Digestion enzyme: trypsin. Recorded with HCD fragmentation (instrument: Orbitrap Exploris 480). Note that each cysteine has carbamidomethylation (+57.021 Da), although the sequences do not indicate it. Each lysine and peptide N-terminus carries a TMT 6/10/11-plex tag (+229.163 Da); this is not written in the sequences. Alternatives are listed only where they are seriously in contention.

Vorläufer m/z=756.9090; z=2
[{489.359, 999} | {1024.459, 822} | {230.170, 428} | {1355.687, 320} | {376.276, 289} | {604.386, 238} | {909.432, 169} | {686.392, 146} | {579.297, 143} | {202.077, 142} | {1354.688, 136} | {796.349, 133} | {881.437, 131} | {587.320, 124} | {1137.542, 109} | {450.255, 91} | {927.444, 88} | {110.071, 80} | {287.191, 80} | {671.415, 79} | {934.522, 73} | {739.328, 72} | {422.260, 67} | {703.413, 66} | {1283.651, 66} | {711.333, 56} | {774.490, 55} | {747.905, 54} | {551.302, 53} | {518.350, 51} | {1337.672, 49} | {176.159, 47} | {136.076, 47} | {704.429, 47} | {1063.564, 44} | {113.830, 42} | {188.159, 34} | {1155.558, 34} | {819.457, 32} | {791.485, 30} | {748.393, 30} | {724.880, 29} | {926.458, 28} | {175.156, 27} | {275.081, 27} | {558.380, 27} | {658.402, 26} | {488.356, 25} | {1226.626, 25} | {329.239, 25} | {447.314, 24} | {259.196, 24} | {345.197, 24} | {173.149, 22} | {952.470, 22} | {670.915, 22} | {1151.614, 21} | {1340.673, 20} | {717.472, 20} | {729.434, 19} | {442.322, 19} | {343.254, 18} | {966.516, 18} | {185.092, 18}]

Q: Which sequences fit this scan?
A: GYECGLN(+0.98)LK
Certainty: firm, 99%
Lower-ranked matches: nothing close

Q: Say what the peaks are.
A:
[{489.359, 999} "y2" | {1024.459, 822} "b7" | {230.170, 428} "whole tag" | {1355.687, 320} "?" | {376.276, 289} "y1" | {604.386, 238} "y3" | {909.432, 169} "b6" | {686.392, 146} "?" | {579.297, 143} "b3" | {202.077, 142} "?" | {1354.688, 136} "?" | {796.349, 133} "b5" | {881.437, 131} "a6" | {587.320, 124} "?" | {1137.542, 109} "b8" | {450.255, 91} "b2" | {927.444, 88} "?" | {110.071, 80} "?" | {287.191, 80} "b1" | {671.415, 79} "?" | {934.522, 73} "y6" | {739.328, 72} "b4" | {422.260, 67} "a2" | {703.413, 66} "?" | {1283.651, 66} "?" | {711.333, 56} "a4" | {774.490, 55} "y5" | {747.905, 54} "prec-H2O++" | {551.302, 53} "a3" | {518.350, 51} "?" | {1337.672, 49} "?" | {176.159, 47} "?" | {136.076, 47} "immonium Y" | {704.429, 47} "?" | {1063.564, 44} "y7" | {113.830, 42} "?" | {188.159, 34} "?" | {1155.558, 34} "?" | {819.457, 32} "?" | {791.485, 30} "?" | {748.393, 30} "prec-NH3++" | {724.880, 29} "?" | {926.458, 28} "?" | {175.156, 27} "?" | {275.081, 27} "?" | {558.380, 27} "?" | {658.402, 26} "?" | {488.356, 25} "?" | {1226.626, 25} "y8" | {329.239, 25} "?" | {447.314, 24} "?" | {259.196, 24} "a1" | {345.197, 24} "?" | {173.149, 22} "?" | {952.470, 22} "?" | {670.915, 22} "?" | {1151.614, 21} "?" | {1340.673, 20} "?" | {717.472, 20} "y4" | {729.434, 19} "?" | {442.322, 19} "?" | {343.254, 18} "?" | {966.516, 18} "?" | {185.092, 18} "?"]

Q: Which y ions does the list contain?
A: y1, y2, y3, y4, y5, y6, y7 and y8.

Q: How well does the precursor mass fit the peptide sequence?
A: The calculated m/z comes out at 756.9103, for an error of -1.7 ppm.

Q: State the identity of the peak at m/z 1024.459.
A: The peak at m/z 1024.459 is b7: the first 7 residues (GYECGLN), charge 1+.